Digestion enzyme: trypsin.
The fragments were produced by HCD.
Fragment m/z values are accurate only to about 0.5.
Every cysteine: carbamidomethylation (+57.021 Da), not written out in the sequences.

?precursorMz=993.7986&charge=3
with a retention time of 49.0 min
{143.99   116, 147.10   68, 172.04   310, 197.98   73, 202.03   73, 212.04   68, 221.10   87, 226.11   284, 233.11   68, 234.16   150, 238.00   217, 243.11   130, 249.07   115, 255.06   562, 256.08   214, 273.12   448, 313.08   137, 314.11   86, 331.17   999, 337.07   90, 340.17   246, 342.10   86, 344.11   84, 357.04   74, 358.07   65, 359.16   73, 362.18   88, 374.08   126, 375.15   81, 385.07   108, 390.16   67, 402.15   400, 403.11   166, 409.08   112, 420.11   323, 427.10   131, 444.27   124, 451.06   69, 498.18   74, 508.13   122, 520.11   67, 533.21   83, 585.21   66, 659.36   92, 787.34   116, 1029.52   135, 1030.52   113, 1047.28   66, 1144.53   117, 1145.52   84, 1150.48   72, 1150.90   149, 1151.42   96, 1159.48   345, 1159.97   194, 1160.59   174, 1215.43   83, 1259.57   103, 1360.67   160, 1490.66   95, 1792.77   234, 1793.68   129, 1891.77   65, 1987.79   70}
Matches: {"(carb)-QTFLEPQNSVSSEETDDNKQNTLPSK": "strong"}
Mods: carbamylation on the N-terminus
Theoretical neutral mass: 2978.3741 Da
Precursor mass error: -0.0 ppm
Bond coverage: 19 of 25
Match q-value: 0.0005
Order taken from the database: P6-Q7, N8-S9, S11-E13, N18-K19, N21-T22
Annotation: 143.99 is a_1; 147.10 is y_1; 172.04 is b_1; 234.16 is y_2; 255.06 is b_2-H2O; 273.12 is b_2; 313.08 is y_3-H2O; 331.17 is y_3; 402.15 is b_3-H2O; 420.11 is b_3; 444.27 is y_4; 533.21 is b_4; 659.36 is y_6; 787.34 is y_7; 1029.52 is y_9; 1047.28 is y_19^2; 1144.53 is y_10; 1145.52 is y_10 M+1; 1150.48 is y_21-H2O^2; 1159.48 is y_21^2; 1259.57 is y_11; 1360.67 is y_12; 1490.66 is b_13; 1792.77 is y_16; 1793.68 is y_16 M+1; 1891.77 is y_17